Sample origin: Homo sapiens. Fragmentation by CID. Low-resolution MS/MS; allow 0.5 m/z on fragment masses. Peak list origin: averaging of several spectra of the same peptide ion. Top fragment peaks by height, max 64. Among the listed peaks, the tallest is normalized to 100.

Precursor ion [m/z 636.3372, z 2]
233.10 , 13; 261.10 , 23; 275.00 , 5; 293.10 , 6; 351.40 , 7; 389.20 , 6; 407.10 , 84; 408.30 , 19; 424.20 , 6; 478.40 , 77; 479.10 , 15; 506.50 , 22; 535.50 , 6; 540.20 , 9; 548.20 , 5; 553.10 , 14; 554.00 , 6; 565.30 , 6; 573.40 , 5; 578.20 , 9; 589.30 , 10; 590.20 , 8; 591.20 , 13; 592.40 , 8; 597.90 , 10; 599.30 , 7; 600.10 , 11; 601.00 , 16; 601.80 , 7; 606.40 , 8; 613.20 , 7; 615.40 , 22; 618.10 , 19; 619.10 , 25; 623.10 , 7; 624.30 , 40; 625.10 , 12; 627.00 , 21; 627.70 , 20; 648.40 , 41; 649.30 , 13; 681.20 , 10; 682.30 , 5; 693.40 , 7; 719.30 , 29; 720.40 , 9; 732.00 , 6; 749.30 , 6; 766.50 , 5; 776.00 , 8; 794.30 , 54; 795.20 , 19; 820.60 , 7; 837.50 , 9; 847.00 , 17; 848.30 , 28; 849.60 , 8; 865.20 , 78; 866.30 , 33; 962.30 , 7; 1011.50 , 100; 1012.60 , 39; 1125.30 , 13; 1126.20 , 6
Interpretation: FIYEAGLAPYK
Probability: 99%
Formula: C63H90N12O16; Matched intensity: 69%; Bonds covered: 9 of 10; Taxon: Homo sapiens; Stretches of unproven order: F1-I2
Assigned peaks: 233.10 is a2, 261.10 is b2, 293.10 is y2-NH3, 389.20 is y3-H2O, 407.10 is y3, 408.30 is y3 13C, 424.20 is b3, 478.40 is y4, 506.50 is y9²⁺, 553.10 is b4, 554.00 is b4 13C, 591.20 is y5, 624.30 is b5, 648.40 is y6, 649.30 is y6 13C, 681.20 is b6, 682.30 is b6 13C, 719.30 is y7, 720.40 is y7 13C, 794.30 is b7, 795.20 is b7 13C, 848.30 is y8, 865.20 is b8, 866.30 is b8 13C, 962.30 is b9, 1011.50 is y9, 1012.60 is y9 13C, 1125.30 is b10, 1126.20 is b10 13C